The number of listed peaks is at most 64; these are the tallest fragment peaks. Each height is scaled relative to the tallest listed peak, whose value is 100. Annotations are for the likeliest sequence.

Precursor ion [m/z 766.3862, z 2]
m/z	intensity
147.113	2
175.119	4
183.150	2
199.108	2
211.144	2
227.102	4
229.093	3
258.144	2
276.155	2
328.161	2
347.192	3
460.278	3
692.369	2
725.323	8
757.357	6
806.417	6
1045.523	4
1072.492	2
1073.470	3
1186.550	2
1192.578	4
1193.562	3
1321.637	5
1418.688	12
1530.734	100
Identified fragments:
m/z 147.113: y1
m/z 276.155: y2
m/z 347.192: y3
m/z 460.278: y4
m/z 1045.523: y9
m/z 1192.578: y10
m/z 1321.637: y11
m/z 1418.688: y12
m/z 211.144: b2
m/z 1072.492: b9
m/z 258.144: y2-H2O
m/z 183.150: a2
Interpretation: LPEFNNEEVLAEK
P(correct): 99%
Backbone bonds with an ion: 8 of 12 | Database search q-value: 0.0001 | Protein's organism: Trichoplusia ni | Observed mass: 1530.758 Da | Order not fixed by the main ion series: N5-V9

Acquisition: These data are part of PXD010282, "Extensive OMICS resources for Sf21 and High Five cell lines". Organisms in this study: Spodoptera frugiperda and Trichoplusia ni. Recorded for this sample: strain: High Five; material: cells; extract: tryptic peptides, high pH reversed-phase prefractionated; method: MaxQuant Andromeda peak list, HCD FTMS. Digestion was done with trypsin. Peaks come from MaxQuant's processed lists, in which most multiply charged fragments are given as 1+.